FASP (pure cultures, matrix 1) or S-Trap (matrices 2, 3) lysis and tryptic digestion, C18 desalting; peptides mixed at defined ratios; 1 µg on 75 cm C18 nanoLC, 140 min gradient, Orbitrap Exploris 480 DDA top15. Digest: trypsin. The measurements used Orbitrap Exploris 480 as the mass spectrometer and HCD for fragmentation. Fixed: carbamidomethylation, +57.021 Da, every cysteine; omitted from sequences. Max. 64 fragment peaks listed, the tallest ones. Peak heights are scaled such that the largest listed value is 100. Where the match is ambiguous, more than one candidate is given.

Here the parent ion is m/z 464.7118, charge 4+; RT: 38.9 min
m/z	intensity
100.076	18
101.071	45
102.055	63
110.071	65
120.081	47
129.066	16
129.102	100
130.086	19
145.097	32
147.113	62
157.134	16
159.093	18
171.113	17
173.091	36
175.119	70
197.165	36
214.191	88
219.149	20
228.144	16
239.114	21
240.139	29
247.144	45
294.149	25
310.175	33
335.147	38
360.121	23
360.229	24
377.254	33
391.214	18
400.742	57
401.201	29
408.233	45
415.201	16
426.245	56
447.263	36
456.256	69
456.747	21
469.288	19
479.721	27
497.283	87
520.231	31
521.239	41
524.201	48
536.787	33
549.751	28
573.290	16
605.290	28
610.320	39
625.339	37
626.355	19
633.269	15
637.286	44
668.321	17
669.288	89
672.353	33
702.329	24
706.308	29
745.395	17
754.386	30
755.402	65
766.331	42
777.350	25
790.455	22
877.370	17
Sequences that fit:
- AEHHTGPVETGAPM[Oxidation]DYK (very likely)
Elemental formula: C79H118N22O28S; Matched intensity: 29%; Order taken from the database: A1-G6, P7-V8, T10-A12, P13-D15
Peak labels: imm(E) at 102.055, imm(H) at 110.071, y(1)-H2O at 129.102, y(1)-NH3 at 130.086, y(1) at 147.113, a(2) at 173.091, y(2) at 310.175, y(5)^2+ at 335.147, internal PM[Oxidation]D at 360.121, b(8)^2+ at 415.201, b(9)^2+ at 479.721, b(10)-H2O^2+ at 521.239, b(11)-H2O^2+ at 549.751, y(5)-CH4SO at 605.290, b(6) at 633.269, y(5) at 669.288
Probably co-isolated: RAPTAQELDDM[Oxidation]K (3+, m/z 464.23): b(2) at 228.144, y(2) at 294.149, b(4) at 426.245, b(5) at 497.283, y(4) at 524.201, b(6) at 625.339, y(5) at 637.286, b(7) at 754.386